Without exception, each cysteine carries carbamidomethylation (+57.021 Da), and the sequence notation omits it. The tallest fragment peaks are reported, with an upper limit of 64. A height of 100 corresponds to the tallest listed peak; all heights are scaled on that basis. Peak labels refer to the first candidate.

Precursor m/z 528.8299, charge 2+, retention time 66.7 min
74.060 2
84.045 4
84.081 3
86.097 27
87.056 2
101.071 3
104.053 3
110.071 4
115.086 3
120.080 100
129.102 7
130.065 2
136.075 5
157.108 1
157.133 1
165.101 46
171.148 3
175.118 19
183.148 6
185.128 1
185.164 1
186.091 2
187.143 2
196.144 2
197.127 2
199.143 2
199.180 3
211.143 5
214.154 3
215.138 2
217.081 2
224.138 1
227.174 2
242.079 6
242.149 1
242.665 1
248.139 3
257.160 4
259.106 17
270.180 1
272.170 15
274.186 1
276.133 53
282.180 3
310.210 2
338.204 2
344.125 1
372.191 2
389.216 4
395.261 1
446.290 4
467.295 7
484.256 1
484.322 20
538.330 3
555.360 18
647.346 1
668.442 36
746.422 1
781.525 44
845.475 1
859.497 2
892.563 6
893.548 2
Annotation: 175.118 = y(1); 274.186 = y(2); 484.322 = y(4); 242.665 = y(4)^2+; 555.360 = y(5); 668.442 = y(6); 781.525 = y(7); 276.133 = b(2); 389.216 = b(3); 157.108 = y(1)-H2O; 257.160 = y(2)-NH3; 467.295 = y(4)-NH3; 538.330 = y(5)-NH3; 892.563 = y(8)-NH3; 259.106 = b(2)-NH3; 372.191 = b(3)-NH3; 248.139 = a(2); 157.133 = internal-LA-CO; 183.148 = internal-PI-CO; 185.128 = internal-LA; 199.180 = internal-IL-CO; 211.143 = internal-PI; 214.154 = internal-QI-CO; 227.174 = internal-IL; 242.149 = internal-QI; 282.180 = internal-LAP; 310.210 = internal-PIV; 395.261 = internal-ILAP; 84.045 = immonium Q-NH3; 86.097 = immonium L/I; 101.071 = immonium Q; 120.080 = immonium F
Possible sequences:
  FQILAPIVR, probability 99%
Mods: none
Calculated monoisotopic mass: 1055.6492 Da
Error: -3.7 ppm
Share of listed intensity explained: 75%
From protein: UvrABC system protein A (uvrA, A0A0K2G7P1)
Observed mass: 1055.645 Da
Order not shown by the fragments: F1-Q2, P6-I7

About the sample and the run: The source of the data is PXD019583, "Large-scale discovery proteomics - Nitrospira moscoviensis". In terms of species, the sample is from Nitrospira moscoviensis. Sample conditions: run type: fraction series; strain: M-1; genome: NZ_CP011801.1; material: cells; medium: NOB mineral salts medium with nitrite; setting: membrane bioreactor, steady state; extract: soluble protein fraction, high pH reversed-phase fractionated; fraction: high pH fraction 8. The proteins were cleaved with trypsin. For these measurements the instrument was Q Exactive.